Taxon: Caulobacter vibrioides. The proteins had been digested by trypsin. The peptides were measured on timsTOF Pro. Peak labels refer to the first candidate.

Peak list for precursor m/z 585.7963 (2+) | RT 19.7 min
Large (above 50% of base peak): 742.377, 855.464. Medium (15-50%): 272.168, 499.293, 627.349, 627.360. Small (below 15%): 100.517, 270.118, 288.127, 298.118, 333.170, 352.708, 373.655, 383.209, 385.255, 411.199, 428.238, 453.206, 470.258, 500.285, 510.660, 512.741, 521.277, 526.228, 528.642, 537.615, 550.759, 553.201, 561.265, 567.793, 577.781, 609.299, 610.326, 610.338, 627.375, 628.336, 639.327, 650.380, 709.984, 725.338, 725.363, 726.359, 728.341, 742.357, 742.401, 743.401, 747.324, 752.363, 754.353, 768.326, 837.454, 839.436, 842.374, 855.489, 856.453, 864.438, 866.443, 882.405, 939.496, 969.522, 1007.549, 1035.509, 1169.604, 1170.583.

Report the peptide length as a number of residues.
9 residues.

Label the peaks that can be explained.
272.168 (y2) | 385.255 (y3) | 499.293 (y4) | 627.360 (y5) | 742.377 (y6) | 855.464 (y7) | 428.238 (y7++) | 521.277 (y8++) | 610.326 (y5-NH3) | 725.363 (y6-NH3) | 837.454 (y7-H2O) | 298.118 (b2-H2O) | 411.199 (b3-H2O) | 526.228 (b4-H2O) | 768.326 (b6-H2O) | 882.405 (b7-NH3) | 1170.583 (parent)

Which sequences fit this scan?
EWLDQNLPR
Confidence in the match: high